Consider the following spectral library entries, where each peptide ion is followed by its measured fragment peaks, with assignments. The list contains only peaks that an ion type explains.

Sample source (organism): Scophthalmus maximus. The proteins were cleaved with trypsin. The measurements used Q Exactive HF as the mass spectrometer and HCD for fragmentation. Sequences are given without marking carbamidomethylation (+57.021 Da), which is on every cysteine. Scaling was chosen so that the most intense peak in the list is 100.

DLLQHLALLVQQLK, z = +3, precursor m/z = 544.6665
110.071 14 immonium H
129.103 17 y1-H2O
147.113 14 y1
199.181 15 internal-LL-CO
201.123 100 a2
227.174 8 internal-LL
228.136 6 internal-VQ
229.119 26 b2
251.151 11 internal-HL
260.197 12 y2
379.210 20 internal-LQH
388.257 9 y3
396.224 9 b7^2
492.297 6 internal-LLQH
498.302 10 y4-H2O
499.286 15 y4-NH3
516.313 23 y4
581.871 20 y10^2
615.382 53 y5
637.388 11 y11-NH3^2
702.443 25 y12^2
720.406 17 b6
728.468 35 y6
791.438 34 b7
841.560 17 y7
904.526 46 b8
912.598 21 y8
1017.620 10 b9
1025.677 14 y9
1162.726 8 y10
P(correct): 99%

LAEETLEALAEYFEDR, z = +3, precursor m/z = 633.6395
120.081 82 immonium F
136.076 100 immonium Y
157.134 22 a2
173.092 11 internal-AE-CO
175.119 30 y1
185.129 22 b2
201.087 23 internal-AE
243.134 11 internal-LE
290.147 17 y2
314.173 10 b3
419.189 17 y3
544.263 9 b5
566.259 48 y4
657.346 19 b6
729.321 82 y5
786.401 18 b7
839.418 24 b8-H2O
857.417 33 b8
858.359 78 y6
929.397 78 y7
970.516 11 b9
1042.492 11 y8
P(correct): 99%

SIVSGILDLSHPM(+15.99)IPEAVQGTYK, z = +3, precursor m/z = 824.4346
110.071 22 immonium H
129.102 13 y1-H2O
136.075 50 immonium Y
147.113 10 y1
173.129 100 a2
187.108 10 internal-VS
201.123 74 b2
300.190 21 b3
468.244 13 y4
788.917 11 b15^2
843.931 13 y15^2
901.443 10 y16^2
957.989 57 y17^2
992.504 20 y9
1043.041 30 y19^2
1086.560 63 y20^2
1136.090 30 y21^2
1136.592 47 y21^2 M+1
1349.683 24 y12
P(correct): 99%

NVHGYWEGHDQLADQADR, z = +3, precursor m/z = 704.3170
110.071 84 immonium H
159.092 9 immonium W
175.119 63 y1
186.124 63 a2
195.088 18 internal-HG
214.119 14 b2
333.168 28 b3-H2O
351.177 32 b3
489.242 31 y4
571.264 8 b5
584.778 10 y10^2
598.254 19 b10^2
604.271 25 y5
613.280 24 y11^2
633.277 100 y16^3
662.284 16 b11^2
666.302 8 y17^3
675.305 54 y6
698.652 50 precursor-NH3^3
718.830 13 b12^2
770.845 16 y13^2
788.381 34 y7
852.380 11 y14^2
872.381 12 y15-NH3^2
880.884 67 y15^2
886.381 8 b7
899.435 11 y8-NH3
916.450 31 y8
949.416 73 y16^2
1031.477 33 y9
P(correct): 99%

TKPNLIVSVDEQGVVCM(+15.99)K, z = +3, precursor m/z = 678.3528
129.102 61 y1-H2O
147.113 14 y1
159.112 13 internal-VS-CO
187.108 13 internal-VS
212.104 11 internal-PN
212.140 8 b2-H2O
217.083 9 internal-DE-CO
230.150 31 b2
240.099 8 internal-EQ-H2O
245.076 21 internal-DE
258.109 6 internal-EQ
294.147 17 y2
302.135 12 internal-SVD
325.187 25 internal-PNL
373.138 9 internal-DEQ
390.181 17 y3-CH4SO
418.256 12 b8-H2O^2
438.271 20 internal-PNLI
454.179 59 y3
489.249 21 y4-CH4SO
537.339 19 internal-PNLIV
553.248 68 y4
624.374 6 internal-PNLIVS
645.339 43 y6-CH4SO
652.314 20 y5
667.417 29 b6
672.348 8 precursor-H2O^3
709.337 100 y6
766.482 32 b7
773.393 8 y7-CH4SO
820.362 23 y7-NH3
835.505 18 b8-H2O
837.390 15 y7
853.516 25 b8
902.436 9 y8-CH4SO
952.585 16 b9
966.430 13 y8
1017.471 10 y9-CH4SO
1064.432 6 y9-NH3
1067.607 28 b10
1081.462 25 y9
1196.652 15 b11
1203.567 6 y11-CH4SO
1267.570 7 y11
P(correct): 99%

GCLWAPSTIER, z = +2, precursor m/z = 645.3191
159.092 6 immonium W
175.119 9 y1
187.144 3 internal-TI-CO
190.066 4 a2
215.139 3 internal-TI
218.059 44 b2
258.123 2 internal-WA
272.177 4 internal-LW-CO
300.171 7 internal-LW
331.144 20 b3
351.692 4 y6^2
371.208 2 internal-LWA
489.226 3 a4
517.223 9 b4
560.265 7 a5
588.259 12 b5
605.324 3 y5
684.372 2 y6-H2O
685.349 3 y6-NH3
702.378 100 y6
755.409 2 y7-H2O
773.415 67 y7
959.496 61 y8
1072.581 15 y9
P(correct): 99%